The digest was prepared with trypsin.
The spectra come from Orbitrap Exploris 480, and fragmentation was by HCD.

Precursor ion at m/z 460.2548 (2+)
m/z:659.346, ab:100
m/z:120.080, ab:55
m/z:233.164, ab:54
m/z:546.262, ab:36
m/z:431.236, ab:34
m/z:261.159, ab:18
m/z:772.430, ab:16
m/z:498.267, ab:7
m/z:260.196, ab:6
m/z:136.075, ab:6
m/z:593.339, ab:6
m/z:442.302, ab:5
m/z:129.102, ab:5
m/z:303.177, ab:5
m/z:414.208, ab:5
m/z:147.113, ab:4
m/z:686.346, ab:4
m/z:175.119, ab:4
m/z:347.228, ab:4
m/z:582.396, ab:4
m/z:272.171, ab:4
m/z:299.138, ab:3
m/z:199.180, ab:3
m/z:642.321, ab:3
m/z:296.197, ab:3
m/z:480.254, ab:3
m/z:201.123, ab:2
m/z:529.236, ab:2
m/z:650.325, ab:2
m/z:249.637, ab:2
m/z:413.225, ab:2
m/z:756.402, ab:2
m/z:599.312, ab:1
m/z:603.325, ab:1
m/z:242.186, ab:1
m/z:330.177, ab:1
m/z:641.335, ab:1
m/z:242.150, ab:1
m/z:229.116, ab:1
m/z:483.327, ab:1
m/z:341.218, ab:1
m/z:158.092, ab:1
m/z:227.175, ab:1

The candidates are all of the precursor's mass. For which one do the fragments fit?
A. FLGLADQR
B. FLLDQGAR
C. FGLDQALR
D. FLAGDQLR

Candidate B. Series b and y, matched ions: 6 for A, 8 for B, 2 for C and 5 for D.

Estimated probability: 99%
Peak annotations: 659.346 (y6), 120.080 (immonium F), 233.164 (a2), 546.262 (y5), 431.236 (y4), 261.159 (b2), 772.430 (y7), 303.177 (y3), 414.208 (y4-NH3), 175.119 (y1), 199.180 (internal LL-CO), 642.321 (y6-NH3), 201.123 (internal LD-CO), 529.236 (y5-NH3), 413.225 (y4-H2O), 599.312 (b5-H2O), 330.177 (y6++), 641.335 (y6-H2O), 229.116 (internal LD), 158.092 (y1-NH3), 227.175 (internal LL)
Probable co-eluting peptide: LKGLAVISTPEPR/3 at m/z 460.95, with 242.186 (b2), 272.171 (y2), 483.327 (b5), 498.267 (y4), 582.396 (b6), 686.346 (y6)